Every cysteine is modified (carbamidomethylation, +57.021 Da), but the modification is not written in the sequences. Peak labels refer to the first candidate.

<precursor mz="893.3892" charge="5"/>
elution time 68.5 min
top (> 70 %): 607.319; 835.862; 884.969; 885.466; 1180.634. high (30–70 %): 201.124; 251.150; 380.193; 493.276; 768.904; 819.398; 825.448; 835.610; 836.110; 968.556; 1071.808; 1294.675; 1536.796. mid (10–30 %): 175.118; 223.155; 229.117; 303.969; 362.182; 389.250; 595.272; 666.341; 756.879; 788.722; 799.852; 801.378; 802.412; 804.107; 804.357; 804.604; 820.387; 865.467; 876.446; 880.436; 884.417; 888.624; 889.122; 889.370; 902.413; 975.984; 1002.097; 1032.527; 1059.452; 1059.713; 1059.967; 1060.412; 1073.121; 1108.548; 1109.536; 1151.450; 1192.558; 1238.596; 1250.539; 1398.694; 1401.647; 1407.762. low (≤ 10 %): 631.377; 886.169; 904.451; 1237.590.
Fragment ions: 1071.808 is y28^3; 201.124 is a2; 1151.450 is b10; 1250.539 is b11; 229.117 is b2
Possible peptides:
1) DISTSKDEDCVPLGGECHEDDINELVKEDEVDGEEETQK - toss-up, 60%

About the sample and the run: Taxonomy: Bos taurus. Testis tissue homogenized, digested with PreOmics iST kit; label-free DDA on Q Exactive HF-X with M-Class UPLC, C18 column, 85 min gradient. The enzyme used for digestion was trypsin. Spectra were acquired by HCD fragmentation.